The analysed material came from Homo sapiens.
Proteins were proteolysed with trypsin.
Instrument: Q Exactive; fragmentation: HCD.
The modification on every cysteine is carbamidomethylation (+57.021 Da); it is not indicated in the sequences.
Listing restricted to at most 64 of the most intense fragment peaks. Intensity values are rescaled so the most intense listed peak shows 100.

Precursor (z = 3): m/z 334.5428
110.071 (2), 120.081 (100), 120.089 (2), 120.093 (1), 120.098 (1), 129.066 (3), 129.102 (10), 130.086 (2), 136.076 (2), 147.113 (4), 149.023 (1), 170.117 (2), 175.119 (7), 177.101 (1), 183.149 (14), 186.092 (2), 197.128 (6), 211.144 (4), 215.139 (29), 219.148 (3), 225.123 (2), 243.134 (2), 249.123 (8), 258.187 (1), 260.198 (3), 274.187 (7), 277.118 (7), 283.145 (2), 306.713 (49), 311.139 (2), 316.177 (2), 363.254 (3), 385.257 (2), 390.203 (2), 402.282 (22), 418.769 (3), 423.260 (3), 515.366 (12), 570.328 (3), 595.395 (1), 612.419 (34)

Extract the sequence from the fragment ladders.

A precursor at m/z 334.5428 with charge 3+ means a neutral mass of 1000.607 Da.

The y series is read from the C-terminus and starts from water plus a proton (19.018):
y1 175.119: +156.101 = R
y2 274.187: +99.068 = V
y3 402.282: +128.095 = K
y4 515.366: +113.084 = L/I
y5 612.419: +97.053 = P
Beyond the last y ion, up to the whole peptide (MH+): 389.19 = unidentified residues

b ladder (N-terminus first), start = proton (1.007):
b2 277.118: +276.111 = tentatively E + F, order unknown
b3 390.203: +113.085 = L/I

These steps get as far as [gap 276.111]LPLKVR, leaving the gaps open. I and L are not distinguished.

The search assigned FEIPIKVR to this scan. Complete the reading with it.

276.111 Da is FE, whose residues add up to 276.111.
Its calculated mass is 1000.607 Da, and the precursor gives 1000.607.

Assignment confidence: 0.99
Explained peaks:
  120.081 Imm-F
  306.713 y5 2+
  612.419 y5
  215.139 internal EI-CO
  402.282 y3
  183.149 internal IP-CO
  515.366 y4
  249.123 a2
  175.119 y1
  274.187 y2
  277.118 b2
  211.144 internal IP
  363.254 y6 2+
  418.769 y7-H2O 2+
  385.257 y3-NH3
  243.134 internal EI
  390.203 b3
  225.123 internal EI-H2O
  595.395 y5-NH3
  258.187 y4 2+